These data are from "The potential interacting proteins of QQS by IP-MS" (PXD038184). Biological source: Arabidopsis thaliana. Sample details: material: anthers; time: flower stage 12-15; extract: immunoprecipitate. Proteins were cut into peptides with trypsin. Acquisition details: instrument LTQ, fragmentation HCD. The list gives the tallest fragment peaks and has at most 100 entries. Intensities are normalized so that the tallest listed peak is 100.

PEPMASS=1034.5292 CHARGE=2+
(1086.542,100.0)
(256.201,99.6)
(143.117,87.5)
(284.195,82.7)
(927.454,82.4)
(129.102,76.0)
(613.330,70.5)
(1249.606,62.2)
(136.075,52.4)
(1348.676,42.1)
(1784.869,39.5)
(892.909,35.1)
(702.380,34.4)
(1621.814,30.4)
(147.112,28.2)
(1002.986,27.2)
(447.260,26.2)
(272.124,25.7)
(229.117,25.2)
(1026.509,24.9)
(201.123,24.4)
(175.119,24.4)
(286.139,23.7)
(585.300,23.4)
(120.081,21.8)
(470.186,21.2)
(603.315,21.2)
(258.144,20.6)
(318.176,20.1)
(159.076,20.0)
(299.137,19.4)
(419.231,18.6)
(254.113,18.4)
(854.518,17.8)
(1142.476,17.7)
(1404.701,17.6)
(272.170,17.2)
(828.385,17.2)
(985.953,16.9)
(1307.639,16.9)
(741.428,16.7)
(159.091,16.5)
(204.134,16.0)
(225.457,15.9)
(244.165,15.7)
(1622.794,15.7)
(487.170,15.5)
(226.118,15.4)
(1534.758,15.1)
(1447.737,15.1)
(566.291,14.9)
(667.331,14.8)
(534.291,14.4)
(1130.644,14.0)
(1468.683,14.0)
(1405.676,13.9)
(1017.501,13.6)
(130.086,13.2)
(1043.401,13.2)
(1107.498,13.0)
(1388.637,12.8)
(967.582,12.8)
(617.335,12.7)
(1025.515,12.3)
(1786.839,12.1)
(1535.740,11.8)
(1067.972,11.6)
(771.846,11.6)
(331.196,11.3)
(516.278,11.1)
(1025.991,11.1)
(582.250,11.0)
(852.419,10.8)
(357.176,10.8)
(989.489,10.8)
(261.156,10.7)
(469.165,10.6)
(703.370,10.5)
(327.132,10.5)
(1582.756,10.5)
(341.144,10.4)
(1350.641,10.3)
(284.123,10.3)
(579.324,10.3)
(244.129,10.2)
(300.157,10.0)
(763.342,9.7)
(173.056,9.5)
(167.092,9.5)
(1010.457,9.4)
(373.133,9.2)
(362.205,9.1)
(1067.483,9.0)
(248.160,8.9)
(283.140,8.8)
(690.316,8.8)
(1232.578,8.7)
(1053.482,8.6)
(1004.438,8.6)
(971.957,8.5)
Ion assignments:
y1	175.119
y2	272.170
y7	852.419
y8	989.489
y9	1086.542
y10	1249.606
y11	1348.676
y12	1447.737
y13	1534.758
y14	1621.814
y15	1784.869
b2	284.195
b3	447.260
b4	534.291
y10-NH3	1232.578
b4-H2O	516.278
b5-H2O	603.315
b6-H2O	702.380
a1	143.117
a2	256.201
prec-H2O++	1025.515
internal VVY	362.205
F immonium	120.081
Y immonium	136.075
Possible identities: {"(cam)-ILYSSVVYPHNYGFVPR": 0.35, "another sequence or form": 0.65}